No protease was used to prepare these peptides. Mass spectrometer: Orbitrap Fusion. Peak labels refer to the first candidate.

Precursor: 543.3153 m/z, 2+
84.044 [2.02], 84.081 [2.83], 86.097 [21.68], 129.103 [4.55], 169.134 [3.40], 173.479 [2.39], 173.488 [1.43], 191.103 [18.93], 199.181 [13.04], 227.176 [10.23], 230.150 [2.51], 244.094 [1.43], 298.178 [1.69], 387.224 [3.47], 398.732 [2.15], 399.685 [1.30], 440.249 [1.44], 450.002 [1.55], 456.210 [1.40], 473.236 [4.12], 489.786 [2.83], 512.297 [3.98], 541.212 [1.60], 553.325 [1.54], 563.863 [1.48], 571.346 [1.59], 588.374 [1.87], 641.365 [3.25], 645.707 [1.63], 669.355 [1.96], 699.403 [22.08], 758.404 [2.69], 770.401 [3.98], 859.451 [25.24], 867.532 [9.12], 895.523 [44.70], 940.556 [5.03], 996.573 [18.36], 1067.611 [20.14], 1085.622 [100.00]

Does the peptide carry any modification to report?
The answer is no.

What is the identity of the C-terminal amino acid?
A (alanine).

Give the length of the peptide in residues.
It has 10 residues.

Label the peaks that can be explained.
y2 = 191.103 | y4 = 387.224 | y7 = 758.404 | y8 = 859.451 | b2 = 227.176 | b5 = 571.346 | b6 = 699.403 | b7^2+ = 398.732 | b8 = 895.523 | b9 = 996.573 | b9-18^2+ = 489.786 | a2 = 199.181 | a8 = 867.532 | precursor = 1085.622 | int(TK) = 230.150 | int(DQ) = 244.094 | int(PVT) = 298.178 | int(TKDQ) = 473.236 | immonium Q-17 = 84.044 | immonium K-17 = 84.081 | immonium L/I = 86.097

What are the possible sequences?
ILTKDQPVTA
Match confidence: 99%

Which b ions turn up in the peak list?
b2, b5, b6, b7, b8 and b9.

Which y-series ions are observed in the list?
y2, y4, y7 and y8.

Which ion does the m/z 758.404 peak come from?
The ion y7 gives the peak at m/z 758.404; it corresponds to the last 7 residues (KDQPVTA), charge 1+.